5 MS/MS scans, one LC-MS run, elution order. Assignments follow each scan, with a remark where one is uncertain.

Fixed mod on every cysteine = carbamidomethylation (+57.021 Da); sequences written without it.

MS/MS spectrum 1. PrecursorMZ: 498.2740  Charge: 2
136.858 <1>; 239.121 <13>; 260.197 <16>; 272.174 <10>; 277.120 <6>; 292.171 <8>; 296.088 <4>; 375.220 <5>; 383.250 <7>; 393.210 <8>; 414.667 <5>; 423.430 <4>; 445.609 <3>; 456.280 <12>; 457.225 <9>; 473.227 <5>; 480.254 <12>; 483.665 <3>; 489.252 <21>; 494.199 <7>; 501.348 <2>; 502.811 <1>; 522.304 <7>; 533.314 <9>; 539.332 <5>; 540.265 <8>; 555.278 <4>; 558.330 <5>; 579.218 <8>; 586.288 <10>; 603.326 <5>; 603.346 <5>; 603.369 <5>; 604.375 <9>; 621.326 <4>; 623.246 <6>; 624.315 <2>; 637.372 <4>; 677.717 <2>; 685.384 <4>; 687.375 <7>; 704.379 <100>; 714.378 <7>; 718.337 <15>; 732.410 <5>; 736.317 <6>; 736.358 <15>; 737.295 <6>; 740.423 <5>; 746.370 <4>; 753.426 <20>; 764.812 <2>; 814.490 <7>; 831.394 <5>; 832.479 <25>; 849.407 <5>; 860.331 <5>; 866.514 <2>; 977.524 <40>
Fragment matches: y2 (260.197) | y3 (375.220) | y5 (603.326) | y6 (704.379) | y7 (832.479) | b2 (292.171) | b3 (393.210) | b5 (621.326) | b6 (736.358) | y4-NH3 (473.227) | b6-H2O (718.337)
Best candidate: YKTIDDLK
Reliability: high
Alternative assignments: nothing close

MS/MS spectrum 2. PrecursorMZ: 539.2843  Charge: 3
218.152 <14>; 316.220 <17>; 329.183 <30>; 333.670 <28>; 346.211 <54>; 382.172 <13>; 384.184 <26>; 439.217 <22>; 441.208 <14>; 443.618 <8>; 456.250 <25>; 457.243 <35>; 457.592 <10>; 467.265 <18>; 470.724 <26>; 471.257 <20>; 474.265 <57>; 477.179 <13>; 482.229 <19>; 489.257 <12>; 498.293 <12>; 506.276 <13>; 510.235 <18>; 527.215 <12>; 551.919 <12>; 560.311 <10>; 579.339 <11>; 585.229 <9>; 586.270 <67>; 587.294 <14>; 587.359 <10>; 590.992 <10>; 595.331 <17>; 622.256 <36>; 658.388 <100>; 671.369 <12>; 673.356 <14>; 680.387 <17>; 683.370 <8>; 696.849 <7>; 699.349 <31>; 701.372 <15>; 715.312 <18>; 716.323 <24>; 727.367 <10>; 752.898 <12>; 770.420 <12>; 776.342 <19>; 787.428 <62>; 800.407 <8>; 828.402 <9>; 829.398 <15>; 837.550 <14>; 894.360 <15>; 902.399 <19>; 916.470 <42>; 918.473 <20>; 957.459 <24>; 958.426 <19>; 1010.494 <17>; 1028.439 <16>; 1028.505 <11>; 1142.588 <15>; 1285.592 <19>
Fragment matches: y2 (218.152) | y3 (346.211) | y4 (474.265) | y5 (587.359) | y6 (658.388) | y7 (787.428) | y8 (916.470) | b4 (471.257) | b7 (828.402) | b8 (957.459) | b9 (1028.505) | b12++ (699.349) | y3-NH3 (329.183) | y4-NH3 (457.243) | y9-H2O++ (506.276) | b8-NH3++ (470.724) | b9-H2O (1010.494) | b7 isotope (829.398)
Best candidate: N[+0.9840]KLNDLEEALQQAK with an M+1 precursor
Reliability: low
Alternative assignments: NKLN[+0.9840]DLEEALQQAK with an M+1 precursor (very low)

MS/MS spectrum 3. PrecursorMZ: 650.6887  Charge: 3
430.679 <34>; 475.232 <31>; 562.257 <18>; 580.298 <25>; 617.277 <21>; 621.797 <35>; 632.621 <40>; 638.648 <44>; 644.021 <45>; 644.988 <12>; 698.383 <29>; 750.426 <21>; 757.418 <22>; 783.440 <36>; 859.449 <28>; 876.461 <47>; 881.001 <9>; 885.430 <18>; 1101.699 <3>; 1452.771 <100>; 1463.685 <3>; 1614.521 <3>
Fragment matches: y7 (757.418) | y13++ (698.383) | y14 (1452.771) | y15++ (783.440) | y17++ (876.461)
Best candidate: VVDALGQPIDGKGPLTN[+0.9840]VR
Reliability: moderate
Alternative assignments: nothing close

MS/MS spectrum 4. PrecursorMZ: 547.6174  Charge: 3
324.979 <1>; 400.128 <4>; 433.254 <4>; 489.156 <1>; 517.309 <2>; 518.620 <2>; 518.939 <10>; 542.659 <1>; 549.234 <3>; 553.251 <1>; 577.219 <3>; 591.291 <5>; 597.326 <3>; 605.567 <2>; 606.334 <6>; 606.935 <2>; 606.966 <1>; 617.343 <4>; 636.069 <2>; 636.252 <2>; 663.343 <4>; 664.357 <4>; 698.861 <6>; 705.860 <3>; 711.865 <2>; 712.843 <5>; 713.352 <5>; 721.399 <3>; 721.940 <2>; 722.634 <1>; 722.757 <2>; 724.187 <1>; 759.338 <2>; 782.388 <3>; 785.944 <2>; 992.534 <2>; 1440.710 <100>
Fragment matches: no ion series assigned
Best candidate: unassigned

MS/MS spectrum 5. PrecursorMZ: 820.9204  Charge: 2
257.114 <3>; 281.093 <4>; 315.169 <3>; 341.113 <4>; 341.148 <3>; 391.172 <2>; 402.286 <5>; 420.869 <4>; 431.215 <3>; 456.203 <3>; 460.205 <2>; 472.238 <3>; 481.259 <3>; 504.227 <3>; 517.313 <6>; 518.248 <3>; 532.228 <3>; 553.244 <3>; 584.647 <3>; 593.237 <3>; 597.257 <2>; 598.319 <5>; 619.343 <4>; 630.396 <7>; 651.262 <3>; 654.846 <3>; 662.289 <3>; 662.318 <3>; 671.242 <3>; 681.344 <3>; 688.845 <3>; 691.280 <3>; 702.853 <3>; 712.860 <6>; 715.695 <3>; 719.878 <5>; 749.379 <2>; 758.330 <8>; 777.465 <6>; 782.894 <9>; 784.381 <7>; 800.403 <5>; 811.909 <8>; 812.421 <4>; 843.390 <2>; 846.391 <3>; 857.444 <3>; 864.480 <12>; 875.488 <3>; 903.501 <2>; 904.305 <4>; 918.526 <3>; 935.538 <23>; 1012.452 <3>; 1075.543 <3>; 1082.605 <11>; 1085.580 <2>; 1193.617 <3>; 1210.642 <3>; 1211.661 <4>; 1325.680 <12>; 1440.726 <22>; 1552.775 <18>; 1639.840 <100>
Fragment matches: y3 (402.286) | y4 (517.313) | y5 (630.396) | y6 (777.465) | y8 (935.538) | y9 (1082.605) | y10 (1211.661) | y12 (1440.726) | b3 (315.169) | y11-H2O++ (654.846) | parent-H2O++ (811.909) | parent-NH3++ (812.421)
Best candidate: SLNN[+0.9840]Q[+0.9840]FASFIDKVR
Reliability: low
Alternative assignments: SLN[+0.9840]NQ[+0.9840]FASFIDKVR (very low)
The doubt is over which residue is modified.

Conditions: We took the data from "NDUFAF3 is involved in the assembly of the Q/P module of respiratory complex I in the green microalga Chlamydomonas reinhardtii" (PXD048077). Source species: Chlamydomonas reinhardtii. The study asks how mitochondrial complex I, including the ferredoxin bridge and carbonic anhydrase domain, is assembled in Chlamydomonas reinhardtii, focusing on the assembly factor NDUFAF3. Mitochondria from a strain with C-terminally 3xFLAG-tagged NDUFAF3 were used for anti-FLAG immunoprecipitations, compared with wild-type mitochondria. Protein G immunoprecipitations with or without TYKY antibodies were also run, and interacting proteins were identified by mass spectrometry. Purified mitochondria lysed in DDM/Triton buffer; FLAG or Protein G (anti-TYKY) immunoprecipitation; eluates reduced, alkylated, trypsin digested; nanoElute 2 on Aurora C18 column, 70 min gradient, TIMS-TOF Pro 2, DDA. Sample details: material: purified mitochondria; extract: immunoprecipitation eluate. Enzyme: trypsin. The peptides were measured on Q Exactive.